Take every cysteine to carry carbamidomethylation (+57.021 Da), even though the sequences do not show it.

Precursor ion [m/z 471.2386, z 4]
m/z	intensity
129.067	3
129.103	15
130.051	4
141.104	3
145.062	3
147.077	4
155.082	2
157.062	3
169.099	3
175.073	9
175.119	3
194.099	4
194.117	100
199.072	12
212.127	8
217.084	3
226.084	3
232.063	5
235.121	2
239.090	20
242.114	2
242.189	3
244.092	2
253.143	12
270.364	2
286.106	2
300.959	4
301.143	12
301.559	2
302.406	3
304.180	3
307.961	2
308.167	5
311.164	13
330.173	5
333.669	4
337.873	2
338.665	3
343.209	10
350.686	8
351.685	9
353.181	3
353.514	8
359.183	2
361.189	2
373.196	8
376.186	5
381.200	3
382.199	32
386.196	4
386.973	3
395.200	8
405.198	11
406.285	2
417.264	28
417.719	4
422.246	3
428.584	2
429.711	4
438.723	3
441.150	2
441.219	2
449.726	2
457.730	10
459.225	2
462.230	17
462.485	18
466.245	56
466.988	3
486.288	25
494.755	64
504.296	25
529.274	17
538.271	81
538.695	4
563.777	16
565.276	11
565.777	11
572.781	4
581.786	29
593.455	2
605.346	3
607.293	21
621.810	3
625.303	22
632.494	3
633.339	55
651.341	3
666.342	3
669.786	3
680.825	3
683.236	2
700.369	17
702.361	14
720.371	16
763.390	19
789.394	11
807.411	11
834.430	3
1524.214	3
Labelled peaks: 175.119 -> y1 +R, 343.209 -> y3 +PA, 529.274 -> y5 +GE, 666.342 -> y6 +H, 333.669 -> y6++, 763.390 -> y7 +P, 382.199 -> y7++, 834.430 -> y8 +A, 417.719 -> y8++, 466.245 -> y9++ +P, 311.164 -> y9+++, 494.755 -> y10++ +G, 330.173 -> y10+++, 538.271 -> y11++ +S, 359.183 -> y11+++, 581.786 -> y12++ +S, 625.303 -> y13++ +S, 304.180 -> b2 +RF, 417.264 -> b3 +L, 504.296 -> b4 +S, 633.339 -> b5 +E, 720.371 -> b6 +S, 807.411 -> b7 +S, 373.196 -> y7-H2O++, 457.730 -> y9-NH3++, 572.781 -> y12-H2O++, 680.825 -> y14-H2O++, 486.288 -> b4-H2O, 308.167 -> b5-H2O++, 702.361 -> b6-H2O, 351.685 -> b6-H2O++, 789.394 -> b7-H2O, 395.200 -> b7-H2O++, 438.723 -> b8-H2O++, 605.346 -> a5, 466.988 -> parent-NH3++++, 141.104 -> int(PA-CO), 145.062 -> int(SG), 147.077 -> int(SS-CO), 155.082 -> int(GP), 157.062 -> int(SS-H2O), 169.099 -> int(PA), 175.073 -> int(SS), 199.072 -> int(SE-H2O), 217.084 -> int(SE), 235.121 -> int(PH), 242.114 -> int(SGP)
Plausible peptides: {"RFLSESSSGPAPHGEPAR": "very high"}
Modifications: none; Calculated monoisotopic mass: 1880.9129 Da; Intensity explained: 62%; Bonds covered: 14 of 17; Protein: Kinase D-interacting substrate of 220 kDa (KIDINS220, Q9ULH0); Protein positions: 1289-1306; Protein's organism: Homo sapiens; Measured neutral mass: 1880.925 Da

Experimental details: Sampled organism(s): Homo sapiens. Precursors were fragmented using HCD.